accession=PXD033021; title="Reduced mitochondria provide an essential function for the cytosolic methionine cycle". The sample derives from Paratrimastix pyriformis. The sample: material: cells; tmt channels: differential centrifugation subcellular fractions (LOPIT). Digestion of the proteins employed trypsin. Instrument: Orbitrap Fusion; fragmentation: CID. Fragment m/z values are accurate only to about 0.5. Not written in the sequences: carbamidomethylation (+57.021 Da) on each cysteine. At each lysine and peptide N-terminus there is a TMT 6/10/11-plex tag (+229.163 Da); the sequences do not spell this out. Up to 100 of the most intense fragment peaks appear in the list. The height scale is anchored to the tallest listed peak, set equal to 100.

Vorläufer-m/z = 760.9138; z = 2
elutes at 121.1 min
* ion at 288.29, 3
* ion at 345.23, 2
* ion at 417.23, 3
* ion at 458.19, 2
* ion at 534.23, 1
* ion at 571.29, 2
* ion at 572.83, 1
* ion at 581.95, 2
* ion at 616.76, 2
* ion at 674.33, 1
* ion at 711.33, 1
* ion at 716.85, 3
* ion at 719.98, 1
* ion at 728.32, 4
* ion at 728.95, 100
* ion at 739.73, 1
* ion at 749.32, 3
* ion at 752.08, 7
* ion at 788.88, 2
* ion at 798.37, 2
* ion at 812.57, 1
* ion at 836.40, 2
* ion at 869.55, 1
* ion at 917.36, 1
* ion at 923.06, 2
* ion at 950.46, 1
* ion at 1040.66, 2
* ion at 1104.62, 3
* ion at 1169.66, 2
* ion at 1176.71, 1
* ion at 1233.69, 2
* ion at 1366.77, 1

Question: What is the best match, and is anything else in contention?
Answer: {"DIIGM(+15.99)TLDEIR": "98%"}

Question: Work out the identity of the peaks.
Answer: precursor-H2O++ at 752.08, y(6)-H2O at 728.32, y(3) at 417.23, b(8) at 1104.62, y(2) at 288.29, b(3) at 571.29, b(9) at 1233.69, b(1) at 345.23

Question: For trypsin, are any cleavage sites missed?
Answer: Count: 0.

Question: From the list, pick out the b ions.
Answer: b1, b3, b8 and b9.